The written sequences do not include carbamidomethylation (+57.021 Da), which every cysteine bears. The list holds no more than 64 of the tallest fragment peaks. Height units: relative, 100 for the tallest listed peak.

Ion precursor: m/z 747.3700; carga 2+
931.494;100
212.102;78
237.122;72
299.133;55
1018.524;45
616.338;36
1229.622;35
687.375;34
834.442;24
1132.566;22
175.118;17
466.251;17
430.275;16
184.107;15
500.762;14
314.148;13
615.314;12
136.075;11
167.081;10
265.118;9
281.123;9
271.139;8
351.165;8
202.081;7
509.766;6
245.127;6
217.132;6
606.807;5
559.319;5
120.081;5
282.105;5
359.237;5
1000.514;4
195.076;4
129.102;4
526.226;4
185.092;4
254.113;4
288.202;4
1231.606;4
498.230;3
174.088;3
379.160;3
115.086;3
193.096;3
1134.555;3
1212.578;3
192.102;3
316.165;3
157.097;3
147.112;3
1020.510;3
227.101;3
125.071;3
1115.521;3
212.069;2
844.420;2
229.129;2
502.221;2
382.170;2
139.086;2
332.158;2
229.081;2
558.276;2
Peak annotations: 175.118 is y1, 288.202 is y2, 359.237 is y3, 430.275 is y4, 559.319 is y5, 616.338 is y6, 687.375 is y7, 834.442 is y8, 931.494 is y9, 466.251 is y9++, 1018.524 is y10, 509.766 is y10++, 1132.566 is y11, 1229.622 is y12, 615.314 is y12++, 265.118 is b2, 1000.514 is y10-H2O, 500.762 is y10-H2O++, 558.276 is y11-NH3++, 606.807 is y12-NH3++, 237.122 is a2, 157.097 is internal SP-CO, 167.081 is internal SP-H2O, 174.088 is internal NS-CO, 184.107 is internal PN-CO, 185.092 is internal SP, 202.081 is internal NS, 212.102 is internal PN, 217.132 is internal PF-CO, 245.127 is internal PF, 281.123 is internal PNS-H2O, 299.133 is internal PNS, 314.148 is internal SPF-H2O, 316.165 is internal PFA, 332.158 is internal SPF, 120.081 is imm. F, 136.075 is imm. Y
Rank 1: TYPNSPFAGEAAIR
ID confidence: 99%
Next best: none
Chemical formula: C67H100N18O21 | Calculated monoisotopic mass: 1492.7310 Da | Backbone bonds with an ion: 12 of 13 | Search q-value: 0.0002 | Protein match: Uncharacterized protein (NITMOv2_3779, A0A0K2GGT6) | Taxon: Nitrospira moscoviensis | Order not fixed by the main ion series: T1-Y2

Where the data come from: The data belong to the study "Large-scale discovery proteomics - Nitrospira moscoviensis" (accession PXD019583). The sample comes from Nitrospira moscoviensis. Soluble proteins: bead/sonication lysis, TCA precipitation, urea, DTT/IAM, trypsin, high pH RP fractionation (8 fractions). Membranes: French press, ultracentrifugation, DDM solubilisation, LysC/trypsin/chymotrypsin digests, Oasis HLB. Nano-LC DDA on Q Exactive Plus, duplicate injections. The sample: run type: fraction series; strain: M-1; genome: NZ_CP011801.1; material: cells; medium: NOB mineral salts medium with nitrite; setting: membrane bioreactor, steady state; extract: soluble protein fraction, high pH reversed-phase fractionated; fraction: high pH fraction 3. The peptides result from digestion with trypsin.